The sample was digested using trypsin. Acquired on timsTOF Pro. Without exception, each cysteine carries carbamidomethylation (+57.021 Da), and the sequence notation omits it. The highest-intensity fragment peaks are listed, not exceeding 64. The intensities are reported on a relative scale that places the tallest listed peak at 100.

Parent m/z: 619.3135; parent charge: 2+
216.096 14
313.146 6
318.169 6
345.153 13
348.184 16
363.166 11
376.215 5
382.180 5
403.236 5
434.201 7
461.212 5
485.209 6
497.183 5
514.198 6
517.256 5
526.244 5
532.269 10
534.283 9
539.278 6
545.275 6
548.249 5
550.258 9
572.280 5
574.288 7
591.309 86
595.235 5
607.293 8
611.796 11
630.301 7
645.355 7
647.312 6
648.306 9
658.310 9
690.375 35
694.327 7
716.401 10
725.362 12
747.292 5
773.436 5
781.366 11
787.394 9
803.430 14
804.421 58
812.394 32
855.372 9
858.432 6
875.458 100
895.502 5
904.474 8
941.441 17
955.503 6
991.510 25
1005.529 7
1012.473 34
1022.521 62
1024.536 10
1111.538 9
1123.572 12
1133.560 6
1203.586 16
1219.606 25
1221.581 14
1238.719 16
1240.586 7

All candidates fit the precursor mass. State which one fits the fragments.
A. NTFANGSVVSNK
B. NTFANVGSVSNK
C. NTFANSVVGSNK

Choice B, NTFANVGSVSNK.

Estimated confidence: very strong
Peak identities: 216.096 (b2); 345.153 (b3-H2O); 348.184 (y3); 363.166 (b3); 434.201 (b4); 517.256 (y5-NH3); 534.283 (y5); 548.249 (b5); 574.288 (y6-NH3); 591.309 (y6); 647.312 (b6); 690.375 (y7); 787.394 (y8-NH3); 804.421 (y8); 858.432 (y9-NH3); 875.458 (y9); 1022.521 (y10); 1123.572 (y11)